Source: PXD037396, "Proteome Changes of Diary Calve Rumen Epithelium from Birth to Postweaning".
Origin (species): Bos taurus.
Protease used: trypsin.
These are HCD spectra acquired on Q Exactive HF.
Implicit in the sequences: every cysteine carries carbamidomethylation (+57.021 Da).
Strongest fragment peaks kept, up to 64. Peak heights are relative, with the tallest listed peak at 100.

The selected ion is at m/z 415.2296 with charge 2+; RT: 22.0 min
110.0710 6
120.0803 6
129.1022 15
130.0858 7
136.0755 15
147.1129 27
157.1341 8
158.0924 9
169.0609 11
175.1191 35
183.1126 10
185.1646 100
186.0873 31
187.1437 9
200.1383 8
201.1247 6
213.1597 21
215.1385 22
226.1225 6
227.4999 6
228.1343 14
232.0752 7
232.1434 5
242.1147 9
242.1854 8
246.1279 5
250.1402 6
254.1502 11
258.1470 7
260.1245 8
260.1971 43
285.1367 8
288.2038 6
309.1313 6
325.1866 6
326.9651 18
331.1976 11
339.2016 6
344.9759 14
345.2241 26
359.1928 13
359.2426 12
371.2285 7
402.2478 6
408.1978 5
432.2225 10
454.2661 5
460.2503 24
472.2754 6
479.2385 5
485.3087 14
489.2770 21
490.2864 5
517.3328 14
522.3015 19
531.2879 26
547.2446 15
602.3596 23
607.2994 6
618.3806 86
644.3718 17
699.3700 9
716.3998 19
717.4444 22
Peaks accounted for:
  158.09 a2
  169.06 b2-NH3
  175.12 y1
  186.09 b2
  232.14 y2
  345.22 y3
  460.25 y4
  531.29 y5
  644.37 y6
First choice: ANLADLGR 0.99
Modified residues: none; Share of listed intensity explained: 19%; Bonds covered: 6 of 7; Species: Bos taurus; Precursor neutral mass: 828.445 Da; Stretches of unproven order: A1-N2
Likely co-fragmented peptide: GGGHVAQIYAIR [z=3] - y2 288.20, b4 309.13, y3 359.24, b5 408.20, b6 479.24, y4 522.30